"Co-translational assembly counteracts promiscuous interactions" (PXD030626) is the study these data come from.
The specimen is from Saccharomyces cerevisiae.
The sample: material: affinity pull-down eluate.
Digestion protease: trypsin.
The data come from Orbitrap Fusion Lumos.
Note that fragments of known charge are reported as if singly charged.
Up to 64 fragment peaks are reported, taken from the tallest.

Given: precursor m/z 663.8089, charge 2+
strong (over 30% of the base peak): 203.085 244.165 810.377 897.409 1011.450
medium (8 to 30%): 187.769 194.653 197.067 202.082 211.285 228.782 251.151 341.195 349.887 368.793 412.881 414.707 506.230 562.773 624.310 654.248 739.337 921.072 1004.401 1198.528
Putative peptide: MAINSADHNEPK (confidence 99%)
Modifications: none; Monoisotopic mass: 1325.6034 Da; Backbone bonds with an ion: 7 of 11; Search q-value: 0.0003; Source protein: ATP-dependent 6-phosphofructokinase subunit beta (PFK2, P16862); Protein positions: 569-580; Organism: Saccharomyces cerevisiae; Measured neutral mass: 1325.603 Da; Order taken from the database: M1-A2, H8-E10, P11-K12
Assigned peaks: y2 +PK = 244.17, y5 +HNE = 624.31, y6 +D = 739.34, y7 +A = 810.38, y8 +S = 897.41, y9 +N = 1011.45, y9++ = 506.23, y10++ +I = 562.77, b2 +MA = 203.09, internal NS = 202.08